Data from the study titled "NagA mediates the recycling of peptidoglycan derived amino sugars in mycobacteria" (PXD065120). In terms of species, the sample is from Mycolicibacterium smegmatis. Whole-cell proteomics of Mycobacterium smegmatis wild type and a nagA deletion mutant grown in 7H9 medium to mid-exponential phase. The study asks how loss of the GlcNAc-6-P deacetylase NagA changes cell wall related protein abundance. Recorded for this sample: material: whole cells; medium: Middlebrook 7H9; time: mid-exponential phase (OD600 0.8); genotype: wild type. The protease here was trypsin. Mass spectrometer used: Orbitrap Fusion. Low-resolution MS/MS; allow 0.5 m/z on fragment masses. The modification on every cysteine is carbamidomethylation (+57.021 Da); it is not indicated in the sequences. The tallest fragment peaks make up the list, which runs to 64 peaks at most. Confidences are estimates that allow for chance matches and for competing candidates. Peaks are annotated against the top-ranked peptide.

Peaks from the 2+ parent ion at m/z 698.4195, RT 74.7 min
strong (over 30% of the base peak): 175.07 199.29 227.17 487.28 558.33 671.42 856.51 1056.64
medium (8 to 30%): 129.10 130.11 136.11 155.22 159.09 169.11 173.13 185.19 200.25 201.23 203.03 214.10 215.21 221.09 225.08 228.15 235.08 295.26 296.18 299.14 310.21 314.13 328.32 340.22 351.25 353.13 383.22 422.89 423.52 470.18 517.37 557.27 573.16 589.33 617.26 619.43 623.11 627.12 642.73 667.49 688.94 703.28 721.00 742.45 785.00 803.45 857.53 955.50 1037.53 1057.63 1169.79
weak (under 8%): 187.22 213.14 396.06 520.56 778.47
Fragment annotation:
ion	m/z
y1 +R	175.07
y4 +PQS	487.28
y5 +A	558.33
y6 +L	671.42
y7 +A	742.45
y8 +N	856.51
y9 +V	955.50
y10 +T	1056.64
y11 +L	1169.79
b2 +LL	227.17
b3 +L	340.22
a2	199.29
y8 13C	857.53
y10 13C	1057.63
Proposed sequence: LLLTVNALAPQSR
Assignment confidence: confident
Modifications: none
Explained intensity: 47%
Protein match: 4-coumarate CoA ligase (MSMEI_2300, I7FB52)
Protein positions: 118-130
Species: Mycolicibacterium smegmatis
Precursor neutral mass: 1394.824 Da
Order not shown by the fragments: P10-S12